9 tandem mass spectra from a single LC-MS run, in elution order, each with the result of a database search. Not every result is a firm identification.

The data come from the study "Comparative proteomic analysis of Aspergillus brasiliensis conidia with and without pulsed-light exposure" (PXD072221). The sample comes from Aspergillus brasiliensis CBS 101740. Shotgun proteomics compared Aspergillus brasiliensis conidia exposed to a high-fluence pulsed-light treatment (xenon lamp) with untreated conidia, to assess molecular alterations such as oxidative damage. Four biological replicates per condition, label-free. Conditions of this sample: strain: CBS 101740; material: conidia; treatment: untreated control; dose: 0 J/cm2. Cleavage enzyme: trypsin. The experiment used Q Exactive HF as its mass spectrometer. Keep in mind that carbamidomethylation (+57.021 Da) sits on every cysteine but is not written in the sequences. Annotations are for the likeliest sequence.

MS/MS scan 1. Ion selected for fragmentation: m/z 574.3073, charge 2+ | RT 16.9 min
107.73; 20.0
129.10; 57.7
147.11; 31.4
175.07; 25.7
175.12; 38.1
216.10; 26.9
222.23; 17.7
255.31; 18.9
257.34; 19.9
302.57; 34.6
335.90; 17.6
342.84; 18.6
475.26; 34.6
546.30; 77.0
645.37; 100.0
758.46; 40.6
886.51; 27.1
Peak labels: 645.37 y6, 546.30 y5, 758.46 y7, 175.12 y1, 475.26 y4, 886.51 y8, 216.10 int SQ, 175.07 b2
Peptide matches:
1) SSSQLVAATQR [almost certain]
Precursor mass error: +0.7 ppm
Bond coverage: 7 of 10
Protein: Nucleoprotein TPR/MLP1 domain-containing protein (ASPBRDRAFT_498567, A0A1L9UNR3)
Taxon: Aspergillus brasiliensis
Measured neutral mass: 1146.600 Da

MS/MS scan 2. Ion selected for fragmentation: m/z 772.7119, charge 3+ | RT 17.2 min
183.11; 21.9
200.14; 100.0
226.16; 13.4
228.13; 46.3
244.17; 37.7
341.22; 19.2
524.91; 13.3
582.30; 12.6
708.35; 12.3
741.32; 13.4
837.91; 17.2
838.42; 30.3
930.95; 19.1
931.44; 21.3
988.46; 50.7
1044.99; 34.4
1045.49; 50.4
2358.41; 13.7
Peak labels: 200.14 a2, 988.46 y18 2+, 1045.49 y19 2+ 13C, 228.13 b2, 244.17 y2, 1044.99 y19 2+, 838.42 y15 2+ 13C, 341.22 b3, 930.95 y17 2+, 837.91 y15 2+, 226.16 y2-H2O, 708.35 y12 2+
Peptide matches:
1) NLLDADTTGPSDDKEKEDKPK [highly likely]
Precursor mass error: +0.4 ppm
Bond coverage: 6 of 20
Protein: PWWP domain-containing protein (ASPBRDRAFT_30009, A0A1L9UIT6)
Taxon: Aspergillus brasiliensis
Measured neutral mass: 2315.114 Da

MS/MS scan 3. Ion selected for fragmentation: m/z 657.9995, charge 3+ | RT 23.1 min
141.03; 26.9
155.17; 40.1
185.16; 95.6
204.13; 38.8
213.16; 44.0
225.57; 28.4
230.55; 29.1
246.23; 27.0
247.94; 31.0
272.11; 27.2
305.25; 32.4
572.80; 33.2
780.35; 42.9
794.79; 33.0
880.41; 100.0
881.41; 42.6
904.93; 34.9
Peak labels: 880.41 y17 2+, 185.16 a2, 213.16 b2, 780.35 y15 2+, 204.13 y2, 904.93 b18-NH3 2+
Peptide matches:
1) IVSICGGKDHSVAVTEDGK [about even]
Measured neutral mass: 1970.977 Da

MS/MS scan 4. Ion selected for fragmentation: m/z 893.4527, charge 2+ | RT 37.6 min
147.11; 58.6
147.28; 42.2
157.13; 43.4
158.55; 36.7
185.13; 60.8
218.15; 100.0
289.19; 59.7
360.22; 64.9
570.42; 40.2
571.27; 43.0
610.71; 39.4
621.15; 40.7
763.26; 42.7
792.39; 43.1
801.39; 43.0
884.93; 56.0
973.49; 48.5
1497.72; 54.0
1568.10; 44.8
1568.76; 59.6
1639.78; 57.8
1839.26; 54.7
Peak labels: 218.15 y2, 360.22 y4, 185.13 b2, 289.19 y3, 1568.76 b14, 147.11 y1, 1639.78 b15, 884.93 p-NH3 2+, 1497.72 b13, 973.49 y9, 157.13 a2, 792.39 y14-H2O 2+, 571.27 b5, 801.39 y14 2+
Peptide matches:
1) ALEQEIEEREAQAAAK [highly likely]
Precursor mass error: +0.2 ppm
Bond coverage: 7 of 15
Protein: PWWP domain-containing protein (ASPBRDRAFT_30009, A0A1L9UIT6)
Taxon: Aspergillus brasiliensis
Measured neutral mass: 1784.891 Da

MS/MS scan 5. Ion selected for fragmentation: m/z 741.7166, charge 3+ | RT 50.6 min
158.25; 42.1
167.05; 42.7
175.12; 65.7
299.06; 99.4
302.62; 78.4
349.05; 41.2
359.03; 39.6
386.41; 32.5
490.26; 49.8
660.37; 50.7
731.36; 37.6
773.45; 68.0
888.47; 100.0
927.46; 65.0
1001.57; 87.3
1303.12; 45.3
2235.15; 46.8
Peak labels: 888.47 y8, 1001.57 y9, 773.45 y7, 175.12 y1, 660.37 y6, 490.26 y4
Peptide matches:
1) ANNHDVSKQDLLDLAVVSER [highly likely]
Precursor mass error: -0.5 ppm
Bond coverage: 6 of 19
Protein: Galactokinase (ASPBRDRAFT_125845, A0A1L9UJQ8)
Taxon: Aspergillus brasiliensis
Measured neutral mass: 2222.128 Da

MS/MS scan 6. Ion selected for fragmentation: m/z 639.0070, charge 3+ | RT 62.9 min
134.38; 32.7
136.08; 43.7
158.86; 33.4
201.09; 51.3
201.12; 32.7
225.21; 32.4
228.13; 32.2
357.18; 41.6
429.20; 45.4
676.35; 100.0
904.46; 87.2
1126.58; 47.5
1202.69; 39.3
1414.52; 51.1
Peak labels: 676.35 y6, 904.46 y8, 201.09 int AE, 1126.58 b10, 357.18 b3, 201.12 int VT, 228.13 b2
Peptide matches:
1) LNEIKNDALDIAEEVTK [highly likely]
Precursor mass error: +2.4 ppm
Bond coverage: 5 of 16
Protein: RFX-type winged-helix domain-containing protein (ASPBRDRAFT_50516, A0A1L9V122)
Taxon: Aspergillus brasiliensis
Measured neutral mass: 1913.999 Da

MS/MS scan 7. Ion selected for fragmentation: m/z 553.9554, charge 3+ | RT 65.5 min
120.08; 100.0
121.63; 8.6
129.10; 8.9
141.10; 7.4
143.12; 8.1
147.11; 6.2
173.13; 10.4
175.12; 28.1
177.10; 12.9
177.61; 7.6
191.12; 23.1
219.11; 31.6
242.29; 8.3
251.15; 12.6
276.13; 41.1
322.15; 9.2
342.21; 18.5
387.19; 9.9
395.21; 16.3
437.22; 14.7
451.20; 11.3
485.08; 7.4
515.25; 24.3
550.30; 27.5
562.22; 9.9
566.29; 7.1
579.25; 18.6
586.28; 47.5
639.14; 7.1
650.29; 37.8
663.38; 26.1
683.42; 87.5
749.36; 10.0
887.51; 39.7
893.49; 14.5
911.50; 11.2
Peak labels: 120.08 immonium F, 650.29 y5, 219.11 b4 2+, 175.12 y1, 550.30 b5, 663.38 b6, 515.25 y4-CH4SO, 579.25 y4, 437.22 b4, 893.49 b8-H2O, 251.15 int LH, 451.20 y3, 911.50 b8, 749.36 y6, 562.22 y4-NH3, 322.15 y2
Peptide matches:
1) ADLHLLFTVAQEM(ox)R [almost certain]
Precursor mass error: -0.4 ppm
Bond coverage: 9 of 13
Protein: Pyrimidine-specific carbamoyl phosphate synthase-aspartate carbamoyl transferase (ASPBRDRAFT_28713, A0A1L9UPP6)
Taxon: Aspergillus brasiliensis
Measured neutral mass: 1658.844 Da

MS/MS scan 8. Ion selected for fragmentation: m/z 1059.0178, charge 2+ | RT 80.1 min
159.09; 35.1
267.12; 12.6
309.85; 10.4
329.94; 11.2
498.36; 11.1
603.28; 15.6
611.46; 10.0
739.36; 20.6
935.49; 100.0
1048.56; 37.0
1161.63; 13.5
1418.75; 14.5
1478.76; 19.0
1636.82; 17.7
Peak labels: 935.49 y8, 1048.56 y9, 159.09 immonium W, 739.36 y6, 1478.76 y13, 1636.82 y15, 1161.63 y10, 267.12 a2
Peptide matches:
1) MYWGTSETLLPVYQDVSK [highly likely]
Precursor mass error: +1.1 ppm
Bond coverage: 6 of 17
Protein: ATP citrate synthase (ASPBRDRAFT_113236, A0A1L9V0Q9)
Taxon: Aspergillus brasiliensis
Measured neutral mass: 2116.021 Da

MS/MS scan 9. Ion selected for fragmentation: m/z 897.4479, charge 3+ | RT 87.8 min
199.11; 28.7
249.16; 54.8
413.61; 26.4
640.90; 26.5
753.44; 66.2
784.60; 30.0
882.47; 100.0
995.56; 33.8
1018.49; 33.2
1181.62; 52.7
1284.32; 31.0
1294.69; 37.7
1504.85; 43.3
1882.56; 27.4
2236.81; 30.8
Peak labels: 882.47 y8, 753.44 y7, 249.16 a2, 1181.62 y11, 1504.85 y14, 1294.69 y12, 995.56 y9, 1018.49 y18-NH3 2+, 199.11 int PT
Peptide matches:
1) IYPTYDLCCPILDAIEGVTHALR [highly likely]
Precursor mass error: -0.9 ppm
Bond coverage: 6 of 22
Protein: glutamate--tRNA ligase (ASPBRDRAFT_157151, A0A1L9UCD9)
Taxon: Aspergillus brasiliensis
Measured neutral mass: 2689.322 Da